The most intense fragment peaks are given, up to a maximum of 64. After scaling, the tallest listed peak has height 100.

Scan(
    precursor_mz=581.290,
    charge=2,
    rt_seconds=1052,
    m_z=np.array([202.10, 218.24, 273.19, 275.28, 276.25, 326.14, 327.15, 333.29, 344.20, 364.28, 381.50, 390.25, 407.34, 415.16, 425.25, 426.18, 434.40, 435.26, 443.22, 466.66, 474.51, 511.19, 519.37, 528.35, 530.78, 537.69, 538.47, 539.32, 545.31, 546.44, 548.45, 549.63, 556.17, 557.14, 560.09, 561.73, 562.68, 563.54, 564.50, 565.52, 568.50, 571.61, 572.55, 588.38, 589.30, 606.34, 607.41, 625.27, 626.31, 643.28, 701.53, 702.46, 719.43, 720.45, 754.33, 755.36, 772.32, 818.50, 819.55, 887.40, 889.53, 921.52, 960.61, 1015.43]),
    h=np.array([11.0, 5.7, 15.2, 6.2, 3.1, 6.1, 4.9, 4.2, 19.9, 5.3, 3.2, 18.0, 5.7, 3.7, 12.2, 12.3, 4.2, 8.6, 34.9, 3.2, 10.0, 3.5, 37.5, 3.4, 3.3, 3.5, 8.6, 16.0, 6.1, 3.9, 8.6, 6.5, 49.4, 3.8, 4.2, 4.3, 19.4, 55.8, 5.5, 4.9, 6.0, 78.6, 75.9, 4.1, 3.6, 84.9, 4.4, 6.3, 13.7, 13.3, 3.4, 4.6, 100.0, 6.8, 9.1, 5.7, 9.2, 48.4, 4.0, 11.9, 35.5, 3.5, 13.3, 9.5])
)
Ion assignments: 275.28 y2 +QK; 390.25 y3 +D; 519.37 y4 +E; 606.34 y5 +S; 719.43 y6 +L; 818.50 y7 +V; 889.53 y8 +A; 960.61 y9 +A; 202.10 b2 +NS; 273.19 b3 +A; 344.20 b4 +A; 443.22 b5 +V; 643.28 b7 +LS; 772.32 b8 +E; 887.40 b9 +D; 1015.43 b10 +Q; 588.38 y5-H2O; 702.46 y6-NH3; 326.14 b4-H2O; 425.25 b5-H2O; 426.18 b5-NH3; 539.32 b6-NH3; 626.31 b7-NH3; 754.33 b8-H2O; 528.35 a6; 607.41 y5 13C; 720.45 y6 13C; 819.55 y7 13C
Likeliest peptide: NSAAVLSEDQK [99%]
Formula: C47H80N14O20
Theoretical neutral mass: 1160.5673 Da
Matched intensity: 56%
Backbone bonds with an ion: 9 of 10
Source protein: Dynamin-like GTPase OPA1, mitochondrial (A0A8W8JXI1)
Protein's organism: Magallana gigas
Measured neutral mass: 1160.565 Da
Residues whose order the peaks leave open: N1-S2

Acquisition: The biological source of the sample is Magallana gigas. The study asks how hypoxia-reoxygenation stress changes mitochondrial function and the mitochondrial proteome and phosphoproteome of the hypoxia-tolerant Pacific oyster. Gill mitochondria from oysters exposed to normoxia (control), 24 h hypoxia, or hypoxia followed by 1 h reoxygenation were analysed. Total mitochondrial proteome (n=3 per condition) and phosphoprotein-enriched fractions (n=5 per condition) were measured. Recorded for this sample: material: gill mitochondria. Protease used: trypsin. The fragmentation method was CID. The fragment scans are low resolution (about ±0.5 m/z).